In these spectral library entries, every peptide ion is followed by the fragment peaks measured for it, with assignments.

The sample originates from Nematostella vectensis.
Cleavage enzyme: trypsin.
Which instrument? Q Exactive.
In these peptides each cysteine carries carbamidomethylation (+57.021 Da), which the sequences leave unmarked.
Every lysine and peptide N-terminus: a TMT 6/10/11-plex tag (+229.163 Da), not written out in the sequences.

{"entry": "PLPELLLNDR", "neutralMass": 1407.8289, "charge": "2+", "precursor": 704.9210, "peaks": [
  {"mz": 102.055, "intensity": 8, "ion": "imm E"},
  {"mz": 110.071, "intensity": 35},
  {"mz": 112.087, "intensity": 5, "ion": "imm R-NH3"},
  {"mz": 120.081, "intensity": 19},
  {"mz": 136.075, "intensity": 14},
  {"mz": 157.132, "intensity": 5},
  {"mz": 158.092, "intensity": 8, "ion": "y1-NH3"},
  {"mz": 175.118, "intensity": 90, "ion": "y1"},
  {"mz": 175.156, "intensity": 6},
  {"mz": 176.159, "intensity": 12},
  {"mz": 183.149, "intensity": 5},
  {"mz": 188.159, "intensity": 14},
  {"mz": 197.128, "intensity": 5},
  {"mz": 227.102, "intensity": 5, "ion": "int(PE)"},
  {"mz": 230.169, "intensity": 100, "ion": "intact tag"},
  {"mz": 248.180, "intensity": 7},
  {"mz": 273.118, "intensity": 6, "ion": "y2-NH3"},
  {"mz": 327.221, "intensity": 6, "ion": "b1"},
  {"mz": 340.185, "intensity": 11, "ion": "int(LPE)"},
  {"mz": 376.274, "intensity": 18},
  {"mz": 387.160, "intensity": 7, "ion": "y3-NH3"},
  {"mz": 412.310, "intensity": 31, "ion": "a2"},
  {"mz": 440.306, "intensity": 38, "ion": "b2"},
  {"mz": 453.269, "intensity": 5, "ion": "int(LPEL)"},
  {"mz": 602.352, "intensity": 5},
  {"mz": 630.353, "intensity": 5, "ion": "y5"},
  {"mz": 666.401, "intensity": 21, "ion": "b4"},
  {"mz": 743.439, "intensity": 16, "ion": "y6"},
  {"mz": 751.487, "intensity": 5, "ion": "a5"},
  {"mz": 779.486, "intensity": 32, "ion": "b5"},
  {"mz": 791.467, "intensity": 5},
  {"mz": 892.568, "intensity": 20, "ion": "b6"},
  {"mz": 969.532, "intensity": 62, "ion": "y8"},
  {"mz": 1082.614, "intensity": 9, "ion": "y9"},
  {"mz": 1119.689, "intensity": 5, "ion": "b8"},
  {"mz": 1179.667, "intensity": 39},
  {"mz": 1233.680, "intensity": 5},
  {"mz": 1234.705, "intensity": 21},
  {"mz": 1250.708, "intensity": 13},
  {"mz": 1251.706, "intensity": 78}
]}
Match probability: 99%

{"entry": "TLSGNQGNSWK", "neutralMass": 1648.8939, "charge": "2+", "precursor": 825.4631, "peaks": [
  {"mz": 110.071, "intensity": 20},
  {"mz": 115.086, "intensity": 9},
  {"mz": 138.054, "intensity": 9},
  {"mz": 140.047, "intensity": 42},
  {"mz": 150.054, "intensity": 6},
  {"mz": 158.135, "intensity": 5},
  {"mz": 168.065, "intensity": 11},
  {"mz": 171.076, "intensity": 6},
  {"mz": 175.118, "intensity": 23},
  {"mz": 175.156, "intensity": 9},
  {"mz": 186.075, "intensity": 6},
  {"mz": 188.159, "intensity": 14},
  {"mz": 226.118, "intensity": 8},
  {"mz": 230.169, "intensity": 100, "ion": "intact tag"},
  {"mz": 248.180, "intensity": 11},
  {"mz": 266.078, "intensity": 8},
  {"mz": 284.088, "intensity": 6},
  {"mz": 287.190, "intensity": 6},
  {"mz": 303.222, "intensity": 7, "ion": "a1"},
  {"mz": 307.104, "intensity": 7},
  {"mz": 325.114, "intensity": 10},
  {"mz": 331.216, "intensity": 21, "ion": "b1"},
  {"mz": 376.274, "intensity": 35, "ion": "y1"},
  {"mz": 444.299, "intensity": 16, "ion": "b2"},
  {"mz": 531.333, "intensity": 8, "ion": "b3"},
  {"mz": 562.351, "intensity": 10, "ion": "y2"},
  {"mz": 649.386, "intensity": 10, "ion": "y3"},
  {"mz": 702.393, "intensity": 6, "ion": "b5"},
  {"mz": 820.445, "intensity": 14, "ion": "y5"},
  {"mz": 1001.513, "intensity": 6, "ion": "b8"},
  {"mz": 1062.544, "intensity": 5, "ion": "y7"},
  {"mz": 1088.546, "intensity": 9, "ion": "b9"},
  {"mz": 1119.576, "intensity": 8, "ion": "y8"},
  {"mz": 1206.601, "intensity": 12, "ion": "y9"},
  {"mz": 1218.777, "intensity": 16},
  {"mz": 1319.689, "intensity": 9, "ion": "y10"},
  {"mz": 1420.722, "intensity": 6},
  {"mz": 1492.781, "intensity": 24},
  {"mz": 1513.815, "intensity": 6},
  {"mz": 1631.891, "intensity": 11}
]}
Match probability: 99%

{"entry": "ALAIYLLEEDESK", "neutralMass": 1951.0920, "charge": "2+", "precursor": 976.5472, "peaks": [
  {"mz": 110.071, "intensity": 11},
  {"mz": 120.081, "intensity": 10},
  {"mz": 136.075, "intensity": 10, "ion": "imm Y"},
  {"mz": 140.046, "intensity": 13},
  {"mz": 158.136, "intensity": 5},
  {"mz": 175.118, "intensity": 11},
  {"mz": 176.159, "intensity": 16},
  {"mz": 188.159, "intensity": 10},
  {"mz": 230.169, "intensity": 100, "ion": "intact tag"},
  {"mz": 273.211, "intensity": 13, "ion": "a1"},
  {"mz": 301.206, "intensity": 44, "ion": "b1"},
  {"mz": 343.253, "intensity": 12},
  {"mz": 376.274, "intensity": 33, "ion": "y1"},
  {"mz": 386.294, "intensity": 10, "ion": "a2"},
  {"mz": 414.290, "intensity": 41, "ion": "b2"},
  {"mz": 416.233, "intensity": 7},
  {"mz": 463.306, "intensity": 23, "ion": "y2"},
  {"mz": 485.327, "intensity": 75, "ion": "b3"},
  {"mz": 570.415, "intensity": 7, "ion": "a4"},
  {"mz": 585.379, "intensity": 24},
  {"mz": 592.348, "intensity": 30, "ion": "y3"},
  {"mz": 598.410, "intensity": 45, "ion": "b4"},
  {"mz": 698.462, "intensity": 10},
  {"mz": 707.374, "intensity": 15, "ion": "y4"},
  {"mz": 761.472, "intensity": 38, "ion": "b5"},
  {"mz": 836.417, "intensity": 12, "ion": "y5"},
  {"mz": 874.557, "intensity": 25, "ion": "b6"},
  {"mz": 965.457, "intensity": 19, "ion": "y6"},
  {"mz": 967.548, "intensity": 7, "ion": "prec-H2O 2+"},
  {"mz": 987.637, "intensity": 10, "ion": "b7"},
  {"mz": 1078.540, "intensity": 24, "ion": "y7"},
  {"mz": 1116.680, "intensity": 6, "ion": "b8"},
  {"mz": 1191.627, "intensity": 17, "ion": "y8"},
  {"mz": 1354.687, "intensity": 25, "ion": "y9"},
  {"mz": 1360.749, "intensity": 7, "ion": "b10"},
  {"mz": 1467.772, "intensity": 12, "ion": "y10"},
  {"mz": 1538.811, "intensity": 11, "ion": "y11"},
  {"mz": 1651.895, "intensity": 7, "ion": "y12"},
  {"mz": 1793.974, "intensity": 7},
  {"mz": 1794.963, "intensity": 24}
]}
Match probability: 90%